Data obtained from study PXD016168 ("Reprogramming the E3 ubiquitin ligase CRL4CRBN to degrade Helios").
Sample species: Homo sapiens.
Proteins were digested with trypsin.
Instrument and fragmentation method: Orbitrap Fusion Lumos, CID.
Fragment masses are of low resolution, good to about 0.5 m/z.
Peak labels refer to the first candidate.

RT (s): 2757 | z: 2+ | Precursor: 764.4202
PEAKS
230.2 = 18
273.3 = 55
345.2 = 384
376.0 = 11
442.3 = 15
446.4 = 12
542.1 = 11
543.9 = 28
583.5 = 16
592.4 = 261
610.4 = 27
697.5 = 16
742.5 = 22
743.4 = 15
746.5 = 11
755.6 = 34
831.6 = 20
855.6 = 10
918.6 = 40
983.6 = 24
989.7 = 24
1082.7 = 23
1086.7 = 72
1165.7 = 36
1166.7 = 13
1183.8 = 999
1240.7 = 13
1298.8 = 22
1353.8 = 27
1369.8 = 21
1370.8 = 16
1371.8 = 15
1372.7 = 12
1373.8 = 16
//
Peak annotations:
* 446.4 = y4
* 918.6 = y9
* 989.7 = y10
* 1086.7 = y11
* 543.9 = y11++
* 1183.8 = y12
* 442.3 = b2
* 610.4 = b4
* 697.5 = b5
* 855.6 = b7
* 983.6 = b8
* 1082.7 = b9
* 1240.7 = b11
* 1353.8 = b12
* 742.5 = y7-H2O
* 592.4 = b4-H2O
* 345.2 = b1 or y3
* 755.6 = precursor-H2O++
Rank 1: (tmt)-DPPASASQVTGIR
Estimated probability: 99%
PTMs: a TMT 6/10/11-plex tag on the N-terminus
Theoretical neutral mass: 1526.8256 Da
Precursor mass error: +0.2 ppm
Backbone bonds with an ion: 10 of 12
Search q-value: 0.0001
Protein match: Isoform 2 of DNA (cytosine-5)-methyltransferase 1 (DNMT1, P26358-2)
Protein positions: 152-164
Organism: Homo sapiens
Neutral mass: 1526.826 Da
Order not shown by the fragments: A6-S7, T10-G11